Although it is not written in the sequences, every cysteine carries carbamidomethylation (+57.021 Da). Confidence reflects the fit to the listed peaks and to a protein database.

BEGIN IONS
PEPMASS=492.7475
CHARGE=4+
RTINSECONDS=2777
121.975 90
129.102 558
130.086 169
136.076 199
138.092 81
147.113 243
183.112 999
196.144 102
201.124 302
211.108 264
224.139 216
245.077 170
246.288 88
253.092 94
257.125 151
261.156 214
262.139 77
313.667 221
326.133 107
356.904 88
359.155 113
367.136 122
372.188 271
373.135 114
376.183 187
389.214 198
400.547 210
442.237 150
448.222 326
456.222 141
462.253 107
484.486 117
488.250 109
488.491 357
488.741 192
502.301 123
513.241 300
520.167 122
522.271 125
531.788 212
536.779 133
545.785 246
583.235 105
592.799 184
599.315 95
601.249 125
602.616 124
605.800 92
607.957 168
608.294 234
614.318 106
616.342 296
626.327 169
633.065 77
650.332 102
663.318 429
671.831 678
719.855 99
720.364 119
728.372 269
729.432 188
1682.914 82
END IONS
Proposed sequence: (carb)-RLEERLYSHDLHNDK - 0.85
Calculated mass: 1966.9609 Da
Precursor mass error: -0.0 ppm
Intensity explained: 51%
Order taken from the database: R1-E3, E4-S8
Peak annotations:
b10++	671.831
y1-H2O+	129.102
b10-NH3++	663.318
precursor-NH3++++	488.491
b10+++	448.222
y4+	513.241
b11++	728.372
b8++	545.785
y1+	147.113
b14+++ isotope	608.294
y5++	313.667
imm(Y)	136.076
precursor-NH3++++ isotope	488.741
y3+	376.183
y1-NH3+	130.086
y5+	626.327
b14+++	607.957
y4++	257.125
b3+	442.237
b8-H2O++	536.779
internal-HND	367.136
y3-NH3+	359.155
precursor-H2O++++	488.250
b9++	614.318
b11-NH3++	719.855
internal-HD	253.092
b9-NH3++	605.800
y2+	262.139

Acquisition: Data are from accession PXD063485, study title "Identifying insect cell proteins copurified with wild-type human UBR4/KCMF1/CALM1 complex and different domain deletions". Sampled organism(s): Trichoplusia ni. Sample conditions: strain: High Five cells; material: purified recombinant human UBR4/KCMF1/CALM1 complex with copurified insect proteins; extract: HisTrap affinity and size-exclusion purification. Cleavage enzyme: trypsin. Precursors were fragmented using HCD; instrument: Orbitrap Exploris 480.